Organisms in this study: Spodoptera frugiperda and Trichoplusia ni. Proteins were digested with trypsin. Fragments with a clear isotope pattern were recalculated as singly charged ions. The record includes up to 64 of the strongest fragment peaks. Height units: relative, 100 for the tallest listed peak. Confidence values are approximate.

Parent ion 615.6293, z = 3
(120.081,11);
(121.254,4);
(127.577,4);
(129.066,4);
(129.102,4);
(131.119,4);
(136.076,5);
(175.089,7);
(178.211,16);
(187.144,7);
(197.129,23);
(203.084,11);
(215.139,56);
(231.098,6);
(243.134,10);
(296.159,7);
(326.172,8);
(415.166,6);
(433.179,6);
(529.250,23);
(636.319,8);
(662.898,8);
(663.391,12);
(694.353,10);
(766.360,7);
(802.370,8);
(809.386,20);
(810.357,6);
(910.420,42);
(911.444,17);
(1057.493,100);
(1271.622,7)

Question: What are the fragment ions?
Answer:
| m/z | ion |
|---|---|
| 1057.493 | y8 |
| 215.139 | a2 |
| 910.420 | y7 |
| 529.250 | y8++ |
| 809.386 | y6 |
| 120.081 | imm. F |
| 203.084 | internal AM |
| 694.353 | y5 |
| 243.134 | b2 |
| 636.319 | y10++ |
| 175.089 | internal AM-CO |
| 1271.622 | y10 |
| 766.360 | y12++ |
| 296.159 | b3-H2O |
| 231.098 | internal ET |

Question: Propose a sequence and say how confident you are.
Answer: EIAMETIFTDEDFKR (99%)

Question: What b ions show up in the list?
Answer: b2.

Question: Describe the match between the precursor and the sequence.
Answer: The error is -0.1 ppm, given a calculated m/z of 615.6293.